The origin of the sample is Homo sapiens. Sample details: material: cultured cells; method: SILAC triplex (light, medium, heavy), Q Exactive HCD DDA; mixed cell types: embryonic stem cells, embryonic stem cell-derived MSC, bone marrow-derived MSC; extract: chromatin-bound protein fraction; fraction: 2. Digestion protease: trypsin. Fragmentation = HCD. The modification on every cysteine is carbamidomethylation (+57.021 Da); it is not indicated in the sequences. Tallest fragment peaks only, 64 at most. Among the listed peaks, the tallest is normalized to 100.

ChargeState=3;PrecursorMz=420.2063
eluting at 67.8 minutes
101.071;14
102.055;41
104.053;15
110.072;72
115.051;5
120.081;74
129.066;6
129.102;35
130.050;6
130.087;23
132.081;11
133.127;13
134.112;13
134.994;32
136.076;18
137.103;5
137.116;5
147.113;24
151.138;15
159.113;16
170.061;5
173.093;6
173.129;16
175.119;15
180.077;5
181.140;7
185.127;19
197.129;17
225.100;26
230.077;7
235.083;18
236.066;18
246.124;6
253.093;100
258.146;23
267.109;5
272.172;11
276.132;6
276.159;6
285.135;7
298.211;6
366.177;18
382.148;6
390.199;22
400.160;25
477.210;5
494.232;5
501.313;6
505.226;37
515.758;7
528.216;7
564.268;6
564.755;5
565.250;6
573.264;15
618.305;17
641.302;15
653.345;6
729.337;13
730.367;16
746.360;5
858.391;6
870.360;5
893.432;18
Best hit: IDHFQLDNEK
How sure: very strong, 99%
Molecular formula: C55H83N15O19 | Source protein: Coiled-coil domain-containing protein 80 (CCDC80, Q76M96) | Neutral mass: 1257.597 Da
Assignments:
101.071;14 "Imm-Q"
102.055;41 "Imm-E"
104.053;15 "none"
110.072;72 "Imm-H"
115.051;5 "none"
120.081;74 "Imm-F"
129.066;6 "none"
129.102;35 "y1-H2O"
130.050;6 "none"
130.087;23 "y1-NH3"
132.081;11 "none"
133.127;13 "none"
134.112;13 "none"
134.994;32 "none"
136.076;18 "none"
137.103;5 "none"
137.116;5 "none"
147.113;24 "y1"
151.138;15 "none"
159.113;16 "none"
170.061;5 "none"
173.093;6 "none"
173.129;16 "none"
175.119;15 "none"
180.077;5 "none"
181.140;7 "none"
185.127;19 "none"
197.129;17 "none"
225.100;26 "none"
230.077;7 "none"
235.083;18 "none"
236.066;18 "none"
246.124;6 "none"
253.093;100 "none"
258.146;23 "y2-H2O"
267.109;5 "none"
272.172;11 "none"
276.132;6 "none"
276.159;6 "y2"
285.135;7 "none"
298.211;6 "none"
366.177;18 "b3"
382.148;6 "none"
390.199;22 "y3"
400.160;25 "int DHF"
477.210;5 "none"
494.232;5 "none"
501.313;6 "none"
505.226;37 "y4"
515.758;7 "y8++"
528.216;7 "int DHFQ"
564.268;6 "y9-H2O++"
564.755;5 "y9-NH3++"
565.250;6 "none"
573.264;15 "y9++"
618.305;17 "y5"
641.302;15 "b5"
653.345;6 "none"
729.337;13 "y6-NH3"
730.367;16 "none"
746.360;5 "y6"
858.391;6 "none"
870.360;5 "none"
893.432;18 "y7"